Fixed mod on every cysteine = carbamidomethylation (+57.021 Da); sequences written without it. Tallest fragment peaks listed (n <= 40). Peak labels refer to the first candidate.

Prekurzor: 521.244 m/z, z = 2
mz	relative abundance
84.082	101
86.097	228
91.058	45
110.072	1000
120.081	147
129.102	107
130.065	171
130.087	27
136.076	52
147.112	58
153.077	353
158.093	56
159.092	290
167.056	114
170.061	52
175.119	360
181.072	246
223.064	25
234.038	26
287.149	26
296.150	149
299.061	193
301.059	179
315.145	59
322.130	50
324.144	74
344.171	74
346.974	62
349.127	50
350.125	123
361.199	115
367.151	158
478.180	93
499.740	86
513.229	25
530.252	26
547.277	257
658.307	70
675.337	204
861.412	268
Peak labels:
175.119 → y1+ +R
361.199 → y2+ +W
547.277 → y3+ +W
675.337 → y4+ +Q
861.412 → y5+ +W
181.072 → b1+ +[+43.0058]-H
367.151 → b2+ +W
158.093 → y1-NH3+
344.171 → y2-NH3+
530.252 → y3-NH3+
658.307 → y4-NH3+
478.180 → b3-NH3+
153.077 → a1+
287.149 → int(WQ-CO)
315.145 → int(WQ)
110.072 → immonium H
159.092 → immonium W
Sequence: [+43.0058]-HWQWWR, secure, 99%
Elemental formula: C51H60N16O9
Explained intensity: 63%
Bonds covered: 5 of 5
Observed mass: 1040.473 Da

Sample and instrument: Taxonomy: Homo sapiens. Recorded for this sample: material: lung tissue; clinical group: adjacent non-tumor lung; method: label-free LC-MS/MS, Q Exactive, basic reversed-phase fractionation; fraction: bRPLC fraction 11. Peptides were generated by digestion with trypsin. Fragment ions were generated by HCD.